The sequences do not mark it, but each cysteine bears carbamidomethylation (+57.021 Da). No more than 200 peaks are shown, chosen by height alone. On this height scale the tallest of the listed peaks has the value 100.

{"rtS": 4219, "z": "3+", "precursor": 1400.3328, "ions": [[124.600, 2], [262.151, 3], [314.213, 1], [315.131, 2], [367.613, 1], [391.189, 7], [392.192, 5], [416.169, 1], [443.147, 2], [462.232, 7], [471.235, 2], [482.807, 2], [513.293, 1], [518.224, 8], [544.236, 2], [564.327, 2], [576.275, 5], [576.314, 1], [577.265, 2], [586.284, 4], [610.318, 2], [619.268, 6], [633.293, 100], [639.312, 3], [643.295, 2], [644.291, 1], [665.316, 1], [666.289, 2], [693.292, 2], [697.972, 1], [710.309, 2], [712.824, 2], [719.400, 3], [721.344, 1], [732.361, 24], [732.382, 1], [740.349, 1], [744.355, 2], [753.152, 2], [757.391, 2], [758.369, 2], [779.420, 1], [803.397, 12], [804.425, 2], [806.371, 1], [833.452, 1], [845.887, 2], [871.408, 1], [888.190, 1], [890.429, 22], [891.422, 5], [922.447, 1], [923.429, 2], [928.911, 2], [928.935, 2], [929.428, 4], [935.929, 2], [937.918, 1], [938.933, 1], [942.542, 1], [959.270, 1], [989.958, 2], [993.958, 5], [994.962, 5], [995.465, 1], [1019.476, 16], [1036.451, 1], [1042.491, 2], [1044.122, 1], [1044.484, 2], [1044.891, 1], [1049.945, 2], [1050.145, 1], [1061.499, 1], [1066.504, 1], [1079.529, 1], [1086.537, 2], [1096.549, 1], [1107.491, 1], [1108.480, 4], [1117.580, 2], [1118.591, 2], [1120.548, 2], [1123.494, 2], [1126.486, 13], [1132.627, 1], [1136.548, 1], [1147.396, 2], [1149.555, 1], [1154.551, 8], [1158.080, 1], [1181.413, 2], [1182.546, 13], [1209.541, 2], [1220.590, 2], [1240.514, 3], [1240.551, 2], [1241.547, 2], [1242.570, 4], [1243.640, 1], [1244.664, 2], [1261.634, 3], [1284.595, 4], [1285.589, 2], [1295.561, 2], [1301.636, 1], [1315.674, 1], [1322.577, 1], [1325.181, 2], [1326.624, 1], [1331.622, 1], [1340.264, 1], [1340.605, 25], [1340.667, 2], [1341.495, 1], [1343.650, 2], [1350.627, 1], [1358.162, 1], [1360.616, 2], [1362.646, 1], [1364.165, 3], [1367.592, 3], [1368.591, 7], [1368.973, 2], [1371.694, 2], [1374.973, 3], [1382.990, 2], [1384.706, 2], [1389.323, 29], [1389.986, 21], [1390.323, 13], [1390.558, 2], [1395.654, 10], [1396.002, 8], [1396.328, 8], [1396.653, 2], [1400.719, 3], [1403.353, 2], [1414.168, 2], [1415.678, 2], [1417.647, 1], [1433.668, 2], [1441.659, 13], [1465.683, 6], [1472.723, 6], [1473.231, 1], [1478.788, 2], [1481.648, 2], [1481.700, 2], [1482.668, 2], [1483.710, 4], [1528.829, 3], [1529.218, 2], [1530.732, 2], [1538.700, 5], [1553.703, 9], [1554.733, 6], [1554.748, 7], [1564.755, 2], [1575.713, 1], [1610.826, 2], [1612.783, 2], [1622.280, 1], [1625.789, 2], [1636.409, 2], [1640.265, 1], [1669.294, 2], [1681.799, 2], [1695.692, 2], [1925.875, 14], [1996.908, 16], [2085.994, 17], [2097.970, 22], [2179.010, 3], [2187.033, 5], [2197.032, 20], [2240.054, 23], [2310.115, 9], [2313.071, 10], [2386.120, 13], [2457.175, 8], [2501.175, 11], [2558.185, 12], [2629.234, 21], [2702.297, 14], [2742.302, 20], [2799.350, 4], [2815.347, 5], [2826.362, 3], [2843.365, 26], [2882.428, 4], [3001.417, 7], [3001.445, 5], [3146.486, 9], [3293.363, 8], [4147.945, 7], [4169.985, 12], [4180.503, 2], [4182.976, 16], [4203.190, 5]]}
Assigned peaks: 721.344 y11²⁺, 1529.218 y26²⁺, 1441.659 b12, 1554.733 b13, 1625.789 b14, 2197.032 b19, 2310.115 b20, 2457.175 b21, 1066.504 y8-H2O, 712.824 y11-NH3²⁺, 806.371 y13-H2O²⁺, 2179.010 b19-H2O
Proposed sequence: FFPYDEIETEAVLAIDDDIIM[+15.9949]LTSDELQFGYEVWR, about even, 55%; other, about even, 45%
Precursor neutral mass: 4197.977 Da

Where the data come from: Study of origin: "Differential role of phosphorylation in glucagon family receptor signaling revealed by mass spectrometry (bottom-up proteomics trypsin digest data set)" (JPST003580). Sample origin: Homo sapiens. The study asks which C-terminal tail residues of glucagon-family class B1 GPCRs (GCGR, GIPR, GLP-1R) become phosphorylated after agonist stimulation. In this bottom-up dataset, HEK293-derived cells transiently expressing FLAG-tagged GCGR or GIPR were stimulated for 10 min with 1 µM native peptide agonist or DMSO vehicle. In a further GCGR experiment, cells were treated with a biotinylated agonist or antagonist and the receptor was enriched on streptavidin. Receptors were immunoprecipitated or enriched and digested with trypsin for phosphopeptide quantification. The sample: strain: FreeStyle 293-F; material: cells; treatment: GIP (1-42); dose: 1 µM; time: 10 min. The protease here was trypsin.